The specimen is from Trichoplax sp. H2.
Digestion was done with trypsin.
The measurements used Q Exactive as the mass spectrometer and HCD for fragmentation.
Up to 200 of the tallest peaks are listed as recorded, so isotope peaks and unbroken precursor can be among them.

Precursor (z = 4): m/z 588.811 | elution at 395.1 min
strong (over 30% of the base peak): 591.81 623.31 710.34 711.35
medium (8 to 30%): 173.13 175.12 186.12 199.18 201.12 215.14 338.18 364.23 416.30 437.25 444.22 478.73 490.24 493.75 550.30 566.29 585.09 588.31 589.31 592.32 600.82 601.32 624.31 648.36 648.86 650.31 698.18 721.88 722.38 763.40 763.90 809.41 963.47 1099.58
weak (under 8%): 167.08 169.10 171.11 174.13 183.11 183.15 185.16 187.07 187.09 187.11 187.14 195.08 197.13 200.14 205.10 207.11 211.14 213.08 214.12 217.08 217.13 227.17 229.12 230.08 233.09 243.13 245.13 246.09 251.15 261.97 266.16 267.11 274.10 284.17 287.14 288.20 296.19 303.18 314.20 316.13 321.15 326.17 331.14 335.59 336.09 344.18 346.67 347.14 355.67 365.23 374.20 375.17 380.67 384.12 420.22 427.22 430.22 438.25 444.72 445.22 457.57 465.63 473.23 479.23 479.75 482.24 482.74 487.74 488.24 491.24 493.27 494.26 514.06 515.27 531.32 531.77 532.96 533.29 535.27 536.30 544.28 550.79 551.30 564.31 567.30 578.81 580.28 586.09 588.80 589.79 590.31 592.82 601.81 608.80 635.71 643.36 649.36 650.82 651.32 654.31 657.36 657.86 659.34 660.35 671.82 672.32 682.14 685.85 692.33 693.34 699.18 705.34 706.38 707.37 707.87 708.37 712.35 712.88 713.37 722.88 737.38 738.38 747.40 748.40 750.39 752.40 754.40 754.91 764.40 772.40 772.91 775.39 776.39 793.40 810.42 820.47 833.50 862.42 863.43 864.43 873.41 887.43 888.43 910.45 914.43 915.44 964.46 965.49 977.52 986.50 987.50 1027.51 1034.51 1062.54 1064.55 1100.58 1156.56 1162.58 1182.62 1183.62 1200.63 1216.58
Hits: {"ILHEAEGHVITLETVSGEVYR": 0.99}
Modified residues: none
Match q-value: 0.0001
Source protein: Small nuclear ribonucleoprotein Sm D3 (TRIADDRAFT_8416, B3RYX6)
Peak identities:
169.10  internal VS-H2O
173.13  internal TV-CO
174.13  internal TV-CO iso1
175.12  y1
183.11  internal TV-H2O
187.07  internal EG
187.11  internal VS
187.14  internal IT-CO
197.13  internal IT-H2O
199.18  a2
201.12  internal TV
215.14  internal IT
227.17  b2
229.12  internal EV
243.13  internal LE
251.15  internal LH
267.11  internal HE
274.10  internal SGE
296.19  internal VIT-H2O
314.20  internal VIT
321.15  y2-NH3
326.17  internal TLE-H2O
338.18  y2
344.18  internal TLE
346.67  y6-H2O++
355.67  y6++
364.23  b3
365.23  b3 iso1
420.22  y3-NH3
437.25  y3
438.25  y3 iso1
444.22  b8++
444.72  b8++ iso1
445.22  internal TLET
493.27  b4
493.75  b9++
494.26  b9++ iso1
515.27  b14+++
550.30  b10++
550.79  b10++ iso1
551.30  b10++ iso2
564.31  b5
566.29  y4
567.30  y4 iso1
591.81  b11-H2O++
592.32  b11-H2O++ iso1
592.82  b11-H2O++ iso2
600.82  b11++
601.32  b11++ iso1
623.31  y5
624.31  y5 iso1
648.36  b12-H2O++
648.86  b12-H2O++ iso1
649.36  b12-H2O++ iso2
657.36  b12++
657.86  b12++ iso1
692.33  y6-H2O
693.34  y6-H2O iso1
710.34  y6
711.35  y6 iso1
712.35  y6 iso2
712.88  b13-H2O++
721.88  b13++
722.38  b13++ iso1
722.88  b13++ iso2
763.40  b14-H2O++
763.90  b14-H2O++ iso1
764.40  b14-H2O++ iso2
772.40  b14++
772.91  b14++ iso1
793.40  y14-NH3++
809.41  y7
810.42  y7 iso1
887.43  b8
888.43  b8 iso1
910.45  y8
986.50  b9
987.50  b9 iso1
1099.58  b10
1100.58  b10 iso1
1182.62  b11-H2O
1183.62  b11-H2O iso1
1200.63  b11